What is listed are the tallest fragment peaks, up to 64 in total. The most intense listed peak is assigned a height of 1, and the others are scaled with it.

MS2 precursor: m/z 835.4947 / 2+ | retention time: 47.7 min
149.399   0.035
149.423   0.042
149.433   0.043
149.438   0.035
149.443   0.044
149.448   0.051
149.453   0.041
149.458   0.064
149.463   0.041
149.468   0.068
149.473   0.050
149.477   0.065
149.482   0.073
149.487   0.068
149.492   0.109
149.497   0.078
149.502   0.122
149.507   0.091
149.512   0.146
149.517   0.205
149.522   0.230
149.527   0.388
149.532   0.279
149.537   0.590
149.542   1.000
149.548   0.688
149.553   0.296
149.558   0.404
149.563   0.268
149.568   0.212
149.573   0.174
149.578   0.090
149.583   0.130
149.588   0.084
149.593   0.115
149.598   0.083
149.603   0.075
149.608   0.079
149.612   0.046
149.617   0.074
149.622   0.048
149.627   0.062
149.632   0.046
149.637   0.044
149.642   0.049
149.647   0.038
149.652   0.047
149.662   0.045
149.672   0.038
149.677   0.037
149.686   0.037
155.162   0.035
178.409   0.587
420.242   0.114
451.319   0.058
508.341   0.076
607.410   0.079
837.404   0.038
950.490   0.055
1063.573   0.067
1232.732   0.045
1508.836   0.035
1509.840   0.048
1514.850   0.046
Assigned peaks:
451.319,y1 +K[TMTpro]
508.341,y2 +G
607.410,y3 +V
420.242,b1 +[TMTpro]-D
837.404,b4 +W[Oxidation]NT
950.490,b5 +L
1063.573,b6 +I
1232.732,y8-H2O
Hits:
#1 [TMTpro]-DW[Oxidation]NTLIVGK[TMTpro]	0.40

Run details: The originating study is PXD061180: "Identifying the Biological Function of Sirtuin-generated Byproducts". The origin of the sample is Homo sapiens. Experimental condition: strain: HCT116; material: cell lysate; extract: soluble fraction after 48-58 °C heat gradient; multiplexed treatments: water control, O-acetyl-ADP-ribose, ADP-ribose, nicotinamide, NAD, AMP (1 mM each). For digestion, trypsin was used. Data were collected with HCD fragmentation on Orbitrap Fusion Lumos.